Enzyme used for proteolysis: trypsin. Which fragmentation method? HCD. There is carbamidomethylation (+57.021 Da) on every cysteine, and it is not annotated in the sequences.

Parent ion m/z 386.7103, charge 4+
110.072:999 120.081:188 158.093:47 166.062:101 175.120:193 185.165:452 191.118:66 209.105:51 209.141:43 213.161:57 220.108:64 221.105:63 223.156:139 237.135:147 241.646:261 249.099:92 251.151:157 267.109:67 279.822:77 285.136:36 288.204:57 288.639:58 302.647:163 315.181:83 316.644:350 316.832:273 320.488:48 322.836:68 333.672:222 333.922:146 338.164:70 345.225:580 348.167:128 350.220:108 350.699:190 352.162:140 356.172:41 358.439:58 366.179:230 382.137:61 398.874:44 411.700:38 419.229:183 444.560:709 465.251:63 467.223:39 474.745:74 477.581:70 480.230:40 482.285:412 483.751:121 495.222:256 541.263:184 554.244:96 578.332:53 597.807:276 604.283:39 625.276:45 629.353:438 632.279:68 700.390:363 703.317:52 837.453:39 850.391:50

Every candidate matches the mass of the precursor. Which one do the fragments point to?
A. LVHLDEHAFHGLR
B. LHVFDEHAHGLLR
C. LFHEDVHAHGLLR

Answer A: LVHLDEHAFHGLR. Matched b and y ions: 22 for A, 7 for B and 3 for C.

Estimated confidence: 0.99
Labelled peaks:
* 110.072 = immonium H
* 120.081 = immonium F
* 158.093 = y1-NH3+
* 175.120 = y1+
* 185.165 = a2+
* 209.105 = internal HA
* 209.141 = internal VH-CO
* 213.161 = b2+
* 223.156 = internal HL-CO
* 237.135 = internal VH
* 241.646 = y4++
* 249.099 = internal EH-H2O
* 251.151 = internal HL
* 267.109 = internal EH
* 279.822 = y7+++
* 285.136 = internal FH
* 288.204 = y2+
* 315.181 = y5++
* 322.836 = y8+++
* 333.672 = y11++++
* 333.922 = y11++++ 13C
* 345.225 = y3+
* 350.220 = b3+
* 350.699 = y6++
* 356.172 = internal HAF
* 358.439 = y12++++
* 366.179 = internal HLD
* 382.137 = internal DEH
* 398.874 = y10+++
* 419.229 = y7++
* 444.560 = y11+++
* 465.251 = internal VHLD
* 474.745 = y8-H2O++
* 477.581 = y12+++
* 482.285 = y4+
* 483.751 = y8++
* 495.222 = internal HLDE
* 541.263 = y9++
* 578.332 = b5+
* 597.807 = y10++
* 629.353 = y5+
* 700.390 = y6+
* 837.453 = y7+